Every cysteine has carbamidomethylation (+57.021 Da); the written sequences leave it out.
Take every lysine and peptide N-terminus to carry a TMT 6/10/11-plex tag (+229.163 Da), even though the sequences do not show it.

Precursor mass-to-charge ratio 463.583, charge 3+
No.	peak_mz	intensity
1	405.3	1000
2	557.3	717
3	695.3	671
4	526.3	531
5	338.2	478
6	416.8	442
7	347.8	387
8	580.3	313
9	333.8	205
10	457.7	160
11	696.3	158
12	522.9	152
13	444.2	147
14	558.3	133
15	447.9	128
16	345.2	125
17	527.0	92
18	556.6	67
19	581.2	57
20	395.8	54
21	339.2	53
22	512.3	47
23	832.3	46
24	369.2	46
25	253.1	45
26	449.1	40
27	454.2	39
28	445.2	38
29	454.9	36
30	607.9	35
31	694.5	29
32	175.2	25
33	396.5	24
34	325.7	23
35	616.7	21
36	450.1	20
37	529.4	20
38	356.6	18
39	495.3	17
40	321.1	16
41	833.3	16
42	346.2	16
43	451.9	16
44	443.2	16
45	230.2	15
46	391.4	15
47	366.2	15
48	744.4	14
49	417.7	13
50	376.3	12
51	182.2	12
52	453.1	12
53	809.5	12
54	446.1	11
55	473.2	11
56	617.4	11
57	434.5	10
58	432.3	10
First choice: DVLHDIEYR
Confidence in the match: very high, 99%
Formula: C59[13C]4H98N15[15N]O19; Calculated mass: 1387.7299 Da; Bond coverage: 7 of 8; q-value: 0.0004; Precursor neutral mass: 1387.727 Da
Explained peaks: y1 (175.2); y2 (338.2); b1 (345.2); b4(2+) (347.8); b5(2+) (405.3); y6(2+) (416.8); b2 (444.2); b2 isotope (445.2); precursor-H2O(3+) (457.7); y8(2+) (522.9); b7(2+) (526.3); a3 (529.4); b3 (557.3); b3 isotope (558.3); y4 (580.3); y4 isotope (581.2); b8(2+) (607.9); b4 (694.5); y5 (695.3); y5 isotope (696.3); y6 (832.3); y6 isotope (833.3)

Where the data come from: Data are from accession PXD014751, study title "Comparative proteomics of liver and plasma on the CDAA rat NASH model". organism=Rattus norvegicus. The sample: strain: Han Wistar (RjHan:WI); time: 12 weeks on diet; diet: CDAA and CSAA animals mixed in one TMT plex. The digesting enzyme was trypsin. Recorded with CID fragmentation (instrument: Orbitrap Fusion Lumos). The fragment scans are low resolution (about ±0.5 m/z).